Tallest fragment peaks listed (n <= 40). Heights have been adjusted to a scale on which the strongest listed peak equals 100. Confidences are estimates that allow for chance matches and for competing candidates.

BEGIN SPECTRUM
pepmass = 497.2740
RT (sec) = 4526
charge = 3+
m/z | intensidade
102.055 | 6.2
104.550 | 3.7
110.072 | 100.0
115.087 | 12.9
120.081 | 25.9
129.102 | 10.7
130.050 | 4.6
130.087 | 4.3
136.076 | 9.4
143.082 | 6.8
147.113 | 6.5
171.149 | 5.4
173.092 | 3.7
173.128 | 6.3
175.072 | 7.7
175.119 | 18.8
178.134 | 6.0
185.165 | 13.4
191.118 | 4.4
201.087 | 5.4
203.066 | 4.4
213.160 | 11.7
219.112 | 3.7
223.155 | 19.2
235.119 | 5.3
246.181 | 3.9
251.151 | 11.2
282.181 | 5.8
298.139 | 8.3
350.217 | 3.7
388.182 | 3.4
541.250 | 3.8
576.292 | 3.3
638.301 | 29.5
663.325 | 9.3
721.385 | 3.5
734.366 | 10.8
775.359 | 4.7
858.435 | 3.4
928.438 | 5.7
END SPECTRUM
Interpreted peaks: [(175.119, "y1 +R"), (576.292, "y5"), (663.325, "y6 +S"), (734.366, "y7 +A"), (928.438, "y9 +GH"), (251.151, "b2 +HI"), (350.217, "b3 +V"), (223.155, "a2"), (185.165, "int IV-CO"), (213.160, "int IV"), (110.072, "imm. H")]
Top candidate: HIVVLGHASC[+71.0371]GGIR, 70%
Measured neutral mass: 1488.800 Da

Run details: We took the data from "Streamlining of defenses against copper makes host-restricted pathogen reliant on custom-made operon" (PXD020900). The sample derives from Bordetella bronchiseptica. Recorded for this sample: material: cells; medium: Stainer-Scholte medium. Cleavage enzyme: trypsin. The experiment used Q Exactive as its mass spectrometer.